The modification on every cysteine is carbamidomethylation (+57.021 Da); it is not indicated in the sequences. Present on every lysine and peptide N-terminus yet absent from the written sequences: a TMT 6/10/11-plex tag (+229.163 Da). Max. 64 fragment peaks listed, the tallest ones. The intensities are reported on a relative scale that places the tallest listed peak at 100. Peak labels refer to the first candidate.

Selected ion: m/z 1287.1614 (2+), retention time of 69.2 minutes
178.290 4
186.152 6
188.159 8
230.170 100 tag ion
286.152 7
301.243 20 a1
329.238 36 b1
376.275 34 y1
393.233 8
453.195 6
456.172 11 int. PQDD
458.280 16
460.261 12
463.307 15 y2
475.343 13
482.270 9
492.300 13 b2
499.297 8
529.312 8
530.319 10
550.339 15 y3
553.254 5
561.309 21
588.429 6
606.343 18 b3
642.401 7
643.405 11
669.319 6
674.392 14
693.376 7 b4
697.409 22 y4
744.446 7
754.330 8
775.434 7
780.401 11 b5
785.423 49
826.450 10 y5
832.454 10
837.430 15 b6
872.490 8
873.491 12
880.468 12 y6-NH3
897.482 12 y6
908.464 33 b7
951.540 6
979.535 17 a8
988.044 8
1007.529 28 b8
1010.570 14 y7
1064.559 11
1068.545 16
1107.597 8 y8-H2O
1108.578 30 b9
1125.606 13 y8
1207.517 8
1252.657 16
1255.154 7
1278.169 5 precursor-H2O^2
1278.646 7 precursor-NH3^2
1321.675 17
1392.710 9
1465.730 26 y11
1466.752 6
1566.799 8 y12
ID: VYNSSGAVTPQDDLAEFSSK
Conf.: confident
Mods: only the fixed ones
Formula: C107[13C]8H179N25[15N]2O39
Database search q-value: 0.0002
Species: Mus musculus
Neutral mass: 2572.308 Da
Residues whose order the peaks leave open: P10-D12

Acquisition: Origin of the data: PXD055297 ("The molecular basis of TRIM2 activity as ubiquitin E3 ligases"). The study's record names Homo sapiens and Mus musculus. Protease for the digest: trypsin. Peptides were fragmented with HCD.